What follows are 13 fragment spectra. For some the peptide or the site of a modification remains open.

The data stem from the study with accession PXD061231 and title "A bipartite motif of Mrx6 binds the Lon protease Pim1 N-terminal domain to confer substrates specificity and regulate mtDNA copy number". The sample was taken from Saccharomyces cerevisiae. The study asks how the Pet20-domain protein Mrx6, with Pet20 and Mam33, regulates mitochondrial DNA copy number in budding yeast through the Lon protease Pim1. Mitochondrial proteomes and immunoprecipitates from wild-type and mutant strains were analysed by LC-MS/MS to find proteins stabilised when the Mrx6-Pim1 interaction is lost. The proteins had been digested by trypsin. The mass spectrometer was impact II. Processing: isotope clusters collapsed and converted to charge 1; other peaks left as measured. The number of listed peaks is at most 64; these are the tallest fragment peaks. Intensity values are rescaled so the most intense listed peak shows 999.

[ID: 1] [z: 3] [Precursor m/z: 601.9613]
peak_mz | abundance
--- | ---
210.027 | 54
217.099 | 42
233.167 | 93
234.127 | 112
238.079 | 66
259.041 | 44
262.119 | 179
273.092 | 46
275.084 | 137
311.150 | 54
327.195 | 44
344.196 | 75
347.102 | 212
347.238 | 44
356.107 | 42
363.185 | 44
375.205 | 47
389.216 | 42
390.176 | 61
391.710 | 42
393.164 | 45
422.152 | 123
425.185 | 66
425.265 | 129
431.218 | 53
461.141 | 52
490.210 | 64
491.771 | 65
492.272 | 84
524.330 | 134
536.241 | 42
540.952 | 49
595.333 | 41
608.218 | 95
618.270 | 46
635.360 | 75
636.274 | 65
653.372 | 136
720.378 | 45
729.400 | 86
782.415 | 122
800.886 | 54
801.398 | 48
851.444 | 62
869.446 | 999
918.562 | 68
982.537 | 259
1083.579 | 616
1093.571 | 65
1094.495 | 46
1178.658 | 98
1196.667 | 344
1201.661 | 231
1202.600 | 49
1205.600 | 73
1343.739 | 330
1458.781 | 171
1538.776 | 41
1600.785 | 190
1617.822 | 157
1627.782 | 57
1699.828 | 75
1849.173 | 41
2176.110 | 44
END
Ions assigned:
y3 425.27
y4 524.33
y5 653.37
y5++ 327.20
y6 782.42
y6++ 391.71
y7 869.45
y8 982.54
y8++ 491.77
y9 1083.58
y10 1196.67
y11 1343.74
y12++ 729.40
y13 1617.82
b3 347.10
b4 461.14
b5 608.22
y5-H2O 635.36
y7-H2O 851.44
y10-H2O 1178.66
y12-H2O++ 720.38
y13-NH3 1600.79
y13-NH3++ 800.89
internal NF 262.12
internal NFL 375.21
internal C[Carbamidomethyl]NF 422.15
internal TLSE 431.22
Ranking:
#1 DAC[Carbamidomethyl]NFLTLSEEVHLR (99%)
Calculated mass: 1802.8621 Da; Bond coverage: 11 of 14; Observed mass: 1802.862 Da

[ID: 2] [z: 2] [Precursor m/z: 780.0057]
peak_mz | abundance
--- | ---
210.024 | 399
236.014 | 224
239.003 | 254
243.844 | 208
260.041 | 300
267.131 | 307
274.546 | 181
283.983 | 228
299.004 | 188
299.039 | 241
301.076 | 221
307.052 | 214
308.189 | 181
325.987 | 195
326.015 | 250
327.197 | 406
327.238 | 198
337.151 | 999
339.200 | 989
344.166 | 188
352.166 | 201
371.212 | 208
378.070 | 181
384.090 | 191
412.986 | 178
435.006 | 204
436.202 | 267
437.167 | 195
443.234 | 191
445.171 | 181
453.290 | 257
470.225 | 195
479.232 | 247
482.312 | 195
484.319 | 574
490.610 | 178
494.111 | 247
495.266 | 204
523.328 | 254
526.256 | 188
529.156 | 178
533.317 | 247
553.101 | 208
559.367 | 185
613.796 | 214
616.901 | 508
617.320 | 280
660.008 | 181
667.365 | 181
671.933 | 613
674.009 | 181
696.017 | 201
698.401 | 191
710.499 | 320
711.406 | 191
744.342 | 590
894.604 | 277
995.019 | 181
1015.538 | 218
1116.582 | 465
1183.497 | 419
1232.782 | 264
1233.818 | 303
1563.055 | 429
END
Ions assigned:
y4 484.32
y8 894.60
y11++ 616.90
b3 327.20
Ranking:
#1 VVQPQLLALLPIVR (90%)
Calculated mass: 1557.9970 Da; Bond coverage: 3 of 13; Observed mass: 1557.997 Da

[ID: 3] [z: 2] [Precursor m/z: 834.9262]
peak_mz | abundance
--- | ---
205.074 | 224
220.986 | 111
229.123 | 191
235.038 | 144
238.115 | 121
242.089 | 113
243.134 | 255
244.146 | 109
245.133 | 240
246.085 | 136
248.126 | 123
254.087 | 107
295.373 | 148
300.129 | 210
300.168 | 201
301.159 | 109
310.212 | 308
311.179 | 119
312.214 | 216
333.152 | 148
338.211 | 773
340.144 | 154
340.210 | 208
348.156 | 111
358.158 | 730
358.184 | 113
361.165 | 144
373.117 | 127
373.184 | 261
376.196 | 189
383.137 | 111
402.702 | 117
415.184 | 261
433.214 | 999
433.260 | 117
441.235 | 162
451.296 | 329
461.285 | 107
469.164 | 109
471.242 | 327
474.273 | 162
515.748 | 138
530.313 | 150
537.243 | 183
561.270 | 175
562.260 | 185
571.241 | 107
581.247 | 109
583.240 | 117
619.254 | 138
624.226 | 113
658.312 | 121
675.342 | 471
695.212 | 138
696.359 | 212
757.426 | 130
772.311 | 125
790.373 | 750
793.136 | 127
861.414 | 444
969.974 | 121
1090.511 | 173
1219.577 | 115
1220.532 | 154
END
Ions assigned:
y3 376.20
y4 433.21
y5 562.26
y6 675.34
y7 790.37
y8 861.41
b3 338.21
b4 451.30
y2-H2O 244.15
y3-H2O 358.18
y6-NH3 658.31
a3 310.21
internal DLAD 415.18
Ranking:
#1 [Gln->pyro-Glu]-QILLEDLADIEGNSR (99%)
Calculated mass: 1667.8366 Da; Bond coverage: 8 of 14; Observed mass: 1667.838 Da

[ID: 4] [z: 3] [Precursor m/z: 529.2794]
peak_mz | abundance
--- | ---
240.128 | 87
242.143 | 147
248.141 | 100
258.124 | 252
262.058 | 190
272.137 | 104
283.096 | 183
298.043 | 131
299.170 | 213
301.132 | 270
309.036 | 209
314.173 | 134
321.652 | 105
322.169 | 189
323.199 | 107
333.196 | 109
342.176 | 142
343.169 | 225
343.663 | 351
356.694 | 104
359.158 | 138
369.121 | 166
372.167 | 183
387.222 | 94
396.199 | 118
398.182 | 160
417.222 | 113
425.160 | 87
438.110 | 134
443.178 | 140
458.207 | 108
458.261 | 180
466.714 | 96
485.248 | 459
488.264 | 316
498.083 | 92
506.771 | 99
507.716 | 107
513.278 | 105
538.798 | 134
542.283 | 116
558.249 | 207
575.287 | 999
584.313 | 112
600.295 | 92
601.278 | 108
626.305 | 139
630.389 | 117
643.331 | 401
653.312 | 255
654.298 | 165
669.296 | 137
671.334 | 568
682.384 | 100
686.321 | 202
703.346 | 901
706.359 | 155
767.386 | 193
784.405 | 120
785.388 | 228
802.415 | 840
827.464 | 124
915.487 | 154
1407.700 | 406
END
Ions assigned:
y3 417.22
y4 488.26
y5 575.29
y6 703.35
y7 802.42
y8 915.49
y8++ 458.26
b4 485.25
b5 671.33
b6 784.41
y6-NH3 686.32
y6-H2O++ 343.17
y6-NH3++ 343.66
y7-NH3 785.39
y9-H2O++ 542.28
b5-H2O 653.31
b5-NH3 654.30
b6-NH3 767.39
a5 643.33
internal AW 258.12
internal AWN 372.17
internal NWIV 513.28
internal WNWI 600.30
Ranking:
#1 IAWNWIVQSANQR (99%)
Calculated mass: 1584.8161 Da; Bond coverage: 7 of 12; Observed mass: 1584.816 Da

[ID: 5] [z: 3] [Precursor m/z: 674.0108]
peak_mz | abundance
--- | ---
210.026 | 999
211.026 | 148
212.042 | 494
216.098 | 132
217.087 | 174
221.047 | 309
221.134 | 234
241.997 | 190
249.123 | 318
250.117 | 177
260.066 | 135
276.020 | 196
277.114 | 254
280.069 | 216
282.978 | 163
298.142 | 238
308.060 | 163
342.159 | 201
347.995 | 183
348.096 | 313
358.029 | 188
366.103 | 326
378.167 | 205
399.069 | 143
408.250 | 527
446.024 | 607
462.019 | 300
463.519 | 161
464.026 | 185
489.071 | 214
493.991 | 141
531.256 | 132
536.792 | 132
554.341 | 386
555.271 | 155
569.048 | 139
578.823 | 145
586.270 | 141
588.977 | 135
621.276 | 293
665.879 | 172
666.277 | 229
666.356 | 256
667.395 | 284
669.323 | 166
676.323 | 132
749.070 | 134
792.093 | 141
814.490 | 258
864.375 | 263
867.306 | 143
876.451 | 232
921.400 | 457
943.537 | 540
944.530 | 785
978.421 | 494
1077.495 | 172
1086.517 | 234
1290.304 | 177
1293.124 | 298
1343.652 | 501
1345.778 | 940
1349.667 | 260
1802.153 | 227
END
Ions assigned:
y5 621.28
y7 864.38
y8 921.40
y9 978.42
y10 1077.50
b5 554.34
b7 814.49
b8 943.54
b11++ 578.82
Ranking:
#1 RVIGQLFEVGGGWC[Carbamidomethyl]GQTR (90%)
Calculated mass: 2019.0109 Da; Bond coverage: 7 of 17; Observed mass: 2019.011 Da

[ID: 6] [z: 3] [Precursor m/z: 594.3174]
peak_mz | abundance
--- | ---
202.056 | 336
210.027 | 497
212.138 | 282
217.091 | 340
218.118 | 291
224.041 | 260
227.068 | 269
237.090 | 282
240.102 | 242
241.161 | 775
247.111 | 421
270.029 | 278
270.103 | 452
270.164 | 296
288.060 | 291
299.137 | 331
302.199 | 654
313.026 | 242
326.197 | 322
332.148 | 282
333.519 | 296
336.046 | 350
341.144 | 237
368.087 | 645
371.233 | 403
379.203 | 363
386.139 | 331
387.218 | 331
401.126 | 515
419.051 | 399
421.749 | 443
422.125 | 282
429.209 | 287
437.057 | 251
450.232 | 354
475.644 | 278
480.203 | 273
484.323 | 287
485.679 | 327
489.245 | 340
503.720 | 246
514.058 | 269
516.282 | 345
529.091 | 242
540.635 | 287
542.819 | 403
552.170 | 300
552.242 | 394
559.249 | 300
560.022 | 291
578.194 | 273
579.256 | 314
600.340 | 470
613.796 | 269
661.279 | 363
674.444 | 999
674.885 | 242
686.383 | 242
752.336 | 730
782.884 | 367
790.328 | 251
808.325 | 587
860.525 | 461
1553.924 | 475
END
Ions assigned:
y6 674.44
y7 860.53
b7 808.33
y9-H2O++ 542.82
y11-H2O++ 674.89
b6-H2O 661.28
b7-H2O 790.33
Ranking:
#1 ELGDYTEIWSITLIK (60%)
Observed mass: 1779.930 Da

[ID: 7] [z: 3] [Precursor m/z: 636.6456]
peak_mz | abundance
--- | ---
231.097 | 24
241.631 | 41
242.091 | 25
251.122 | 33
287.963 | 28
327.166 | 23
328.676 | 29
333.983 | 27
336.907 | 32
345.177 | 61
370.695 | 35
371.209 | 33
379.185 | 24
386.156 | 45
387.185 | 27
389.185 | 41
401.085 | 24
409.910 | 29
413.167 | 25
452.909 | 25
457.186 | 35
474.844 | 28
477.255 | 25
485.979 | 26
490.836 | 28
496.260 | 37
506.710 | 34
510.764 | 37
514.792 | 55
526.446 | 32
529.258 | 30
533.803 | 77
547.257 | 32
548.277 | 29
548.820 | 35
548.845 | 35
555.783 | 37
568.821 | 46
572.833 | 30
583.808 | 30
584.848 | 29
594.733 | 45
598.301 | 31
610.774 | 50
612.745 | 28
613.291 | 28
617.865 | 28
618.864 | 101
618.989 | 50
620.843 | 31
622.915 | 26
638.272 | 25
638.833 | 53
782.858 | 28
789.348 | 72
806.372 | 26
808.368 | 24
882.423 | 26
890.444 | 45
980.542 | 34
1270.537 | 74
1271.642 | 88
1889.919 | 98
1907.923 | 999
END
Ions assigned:
y8 890.44
y9++ 496.26
b3 345.18
b7 789.35
b11++ 610.77
b3-H2O 327.17
precursor 1907.92
Ranking:
#1 TKDNNSEKTSDDIEALK (90%)
Calculated mass: 1906.9120 Da; Bond coverage: 5 of 16; Observed mass: 1906.915 Da

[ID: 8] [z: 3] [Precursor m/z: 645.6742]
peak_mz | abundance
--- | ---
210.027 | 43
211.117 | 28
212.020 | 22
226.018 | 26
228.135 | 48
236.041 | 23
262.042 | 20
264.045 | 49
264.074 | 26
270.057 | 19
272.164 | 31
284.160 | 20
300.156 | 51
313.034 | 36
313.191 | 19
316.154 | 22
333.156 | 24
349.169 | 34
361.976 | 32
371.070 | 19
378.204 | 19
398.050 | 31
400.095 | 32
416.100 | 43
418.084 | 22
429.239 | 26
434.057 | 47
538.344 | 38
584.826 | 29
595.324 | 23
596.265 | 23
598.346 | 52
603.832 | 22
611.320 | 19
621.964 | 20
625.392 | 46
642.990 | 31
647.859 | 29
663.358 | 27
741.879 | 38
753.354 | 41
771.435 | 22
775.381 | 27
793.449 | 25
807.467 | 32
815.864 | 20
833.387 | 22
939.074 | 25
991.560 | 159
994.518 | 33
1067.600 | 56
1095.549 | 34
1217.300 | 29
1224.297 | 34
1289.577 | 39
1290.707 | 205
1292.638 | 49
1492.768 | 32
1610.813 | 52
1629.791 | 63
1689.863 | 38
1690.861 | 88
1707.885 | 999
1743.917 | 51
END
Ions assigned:
y4 538.34
y5++ 313.19
y13++ 741.88
y14 1610.81
y15 1707.89
b2 228.14
b6 611.32
y15-H2O 1689.86
y15-NH3 1690.86
b12-H2O 1292.64
b15-H2O 1629.79
Ranking:
#1 NIPQGTNQENTISHLIR (90%)
Calculated mass: 1933.9970 Da; Bond coverage: 6 of 16; Observed mass: 1934.001 Da

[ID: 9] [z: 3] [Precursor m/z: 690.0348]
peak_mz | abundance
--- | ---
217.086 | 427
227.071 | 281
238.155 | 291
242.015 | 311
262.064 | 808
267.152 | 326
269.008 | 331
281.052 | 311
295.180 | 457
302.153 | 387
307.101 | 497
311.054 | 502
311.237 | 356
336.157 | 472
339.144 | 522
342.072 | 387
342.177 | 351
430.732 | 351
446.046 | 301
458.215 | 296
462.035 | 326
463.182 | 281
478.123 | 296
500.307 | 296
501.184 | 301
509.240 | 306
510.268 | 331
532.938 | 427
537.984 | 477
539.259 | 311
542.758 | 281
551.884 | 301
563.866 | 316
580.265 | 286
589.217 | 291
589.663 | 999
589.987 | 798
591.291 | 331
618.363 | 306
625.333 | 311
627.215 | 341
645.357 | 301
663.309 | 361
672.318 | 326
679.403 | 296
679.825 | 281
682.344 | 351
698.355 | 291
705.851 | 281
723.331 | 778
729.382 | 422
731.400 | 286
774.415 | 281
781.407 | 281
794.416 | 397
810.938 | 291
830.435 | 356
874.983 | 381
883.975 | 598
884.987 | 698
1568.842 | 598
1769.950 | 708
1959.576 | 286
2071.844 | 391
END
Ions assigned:
y6 794.42
y13 1568.84
y15++ 883.98
b3 302.15
b6 663.31
Ranking:
#1 GMIPTYAVLQSLLYAHYK (60%)
Observed mass: 2067.083 Da

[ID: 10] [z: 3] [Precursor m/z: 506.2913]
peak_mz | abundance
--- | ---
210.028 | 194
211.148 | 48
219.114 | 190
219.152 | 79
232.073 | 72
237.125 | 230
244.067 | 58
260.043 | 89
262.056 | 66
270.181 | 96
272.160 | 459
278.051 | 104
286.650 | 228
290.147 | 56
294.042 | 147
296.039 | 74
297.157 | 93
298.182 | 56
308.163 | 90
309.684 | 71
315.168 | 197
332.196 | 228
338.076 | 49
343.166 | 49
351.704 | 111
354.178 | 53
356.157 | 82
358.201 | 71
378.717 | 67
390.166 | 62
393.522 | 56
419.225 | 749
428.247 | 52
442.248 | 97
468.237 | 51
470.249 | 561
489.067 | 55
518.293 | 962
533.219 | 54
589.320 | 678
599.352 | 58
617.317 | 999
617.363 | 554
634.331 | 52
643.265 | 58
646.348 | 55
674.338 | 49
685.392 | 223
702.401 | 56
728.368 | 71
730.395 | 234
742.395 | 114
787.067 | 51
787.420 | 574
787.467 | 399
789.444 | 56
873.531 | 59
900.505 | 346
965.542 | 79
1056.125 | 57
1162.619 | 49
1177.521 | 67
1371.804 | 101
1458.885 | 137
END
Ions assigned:
y3 332.20
y4 419.23
y5 518.29
y6 617.36
y8 787.47
b4 470.25
b5 617.32
b6 730.40
b7 787.42
b8 900.51
y3-NH3 315.17
y6-H2O 599.35
b8-NH3++ 442.25
a5 589.32
a6 702.40
internal GLV 270.18
Ranking:
#1 ARQNFLGLVVSQGK (99%)
Calculated mass: 1515.8522 Da; Bond coverage: 8 of 13; Observed mass: 1515.852 Da

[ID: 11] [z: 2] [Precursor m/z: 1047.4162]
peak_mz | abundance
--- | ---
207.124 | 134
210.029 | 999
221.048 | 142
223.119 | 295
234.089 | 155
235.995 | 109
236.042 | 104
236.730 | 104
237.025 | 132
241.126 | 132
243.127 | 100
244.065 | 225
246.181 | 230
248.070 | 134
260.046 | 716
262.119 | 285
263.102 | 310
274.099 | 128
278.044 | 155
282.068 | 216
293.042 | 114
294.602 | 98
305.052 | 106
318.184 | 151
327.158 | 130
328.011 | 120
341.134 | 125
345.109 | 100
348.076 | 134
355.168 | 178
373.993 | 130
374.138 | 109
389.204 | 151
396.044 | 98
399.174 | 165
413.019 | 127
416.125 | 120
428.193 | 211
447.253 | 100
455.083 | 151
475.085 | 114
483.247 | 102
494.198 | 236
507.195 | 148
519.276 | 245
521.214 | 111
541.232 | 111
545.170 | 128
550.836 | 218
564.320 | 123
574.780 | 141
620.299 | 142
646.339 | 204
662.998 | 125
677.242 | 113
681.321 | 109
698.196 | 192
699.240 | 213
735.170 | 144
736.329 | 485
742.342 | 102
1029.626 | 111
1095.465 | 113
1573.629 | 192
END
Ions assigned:
y7 736.33
y14 1573.63
b3 262.12
b5 521.21
Ranking:
#1 GGFQMMSTC[Carbamidomethyl]PTC[Carbamidomethyl]NGEGTMK (60%)
Observed mass: 2092.818 Da

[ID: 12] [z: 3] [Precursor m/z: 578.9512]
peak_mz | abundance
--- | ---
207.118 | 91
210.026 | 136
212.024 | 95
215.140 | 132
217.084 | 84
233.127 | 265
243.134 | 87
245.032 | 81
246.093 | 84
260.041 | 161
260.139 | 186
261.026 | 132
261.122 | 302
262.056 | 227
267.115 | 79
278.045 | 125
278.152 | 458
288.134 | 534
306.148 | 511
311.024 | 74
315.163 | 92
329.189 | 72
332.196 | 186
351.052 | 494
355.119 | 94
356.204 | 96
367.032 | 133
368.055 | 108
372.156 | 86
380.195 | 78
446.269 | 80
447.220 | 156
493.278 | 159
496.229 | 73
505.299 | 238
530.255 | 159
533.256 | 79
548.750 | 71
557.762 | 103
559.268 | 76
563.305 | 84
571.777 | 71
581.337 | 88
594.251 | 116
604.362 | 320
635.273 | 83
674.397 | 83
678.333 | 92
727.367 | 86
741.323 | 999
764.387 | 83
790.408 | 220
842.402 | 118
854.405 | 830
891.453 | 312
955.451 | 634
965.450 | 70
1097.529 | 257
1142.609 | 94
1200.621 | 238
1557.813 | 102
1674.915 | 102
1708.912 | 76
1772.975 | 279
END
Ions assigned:
y5 505.30
y6 604.36
y7 764.39
y8++ 447.22
y12++ 678.33
b3 380.20
b4 493.28
b6 727.37
b7 842.40
y9-NH3++ 496.23
Ranking:
#1 HELLSFDEC[Carbamidomethyl]VSSALK (90%)
Calculated mass: 1733.8294 Da; Bond coverage: 7 of 14; Observed mass: 1733.832 Da

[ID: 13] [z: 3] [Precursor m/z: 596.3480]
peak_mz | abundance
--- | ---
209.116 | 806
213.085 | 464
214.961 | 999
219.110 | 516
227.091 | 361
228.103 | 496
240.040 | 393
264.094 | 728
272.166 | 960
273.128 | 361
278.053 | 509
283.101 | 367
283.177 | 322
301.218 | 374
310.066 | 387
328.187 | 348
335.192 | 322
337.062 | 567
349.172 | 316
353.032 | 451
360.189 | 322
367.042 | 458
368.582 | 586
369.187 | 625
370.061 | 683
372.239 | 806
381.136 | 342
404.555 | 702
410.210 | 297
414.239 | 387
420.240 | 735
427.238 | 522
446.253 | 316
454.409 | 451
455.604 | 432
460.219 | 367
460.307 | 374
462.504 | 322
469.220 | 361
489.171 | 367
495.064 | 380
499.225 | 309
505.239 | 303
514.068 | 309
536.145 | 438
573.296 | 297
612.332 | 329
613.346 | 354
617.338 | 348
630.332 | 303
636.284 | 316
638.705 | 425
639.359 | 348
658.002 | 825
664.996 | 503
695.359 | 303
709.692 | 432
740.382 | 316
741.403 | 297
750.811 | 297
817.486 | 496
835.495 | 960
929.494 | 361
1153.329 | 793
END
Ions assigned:
y4 460.31
y7 835.50
b6 612.33
b7 740.38
y7-H2O 817.49
Ranking:
#1 LLGQEAQLVFDILISK (90%)
Calculated mass: 1786.0240 Da; Bond coverage: 4 of 15; Observed mass: 1786.022 Da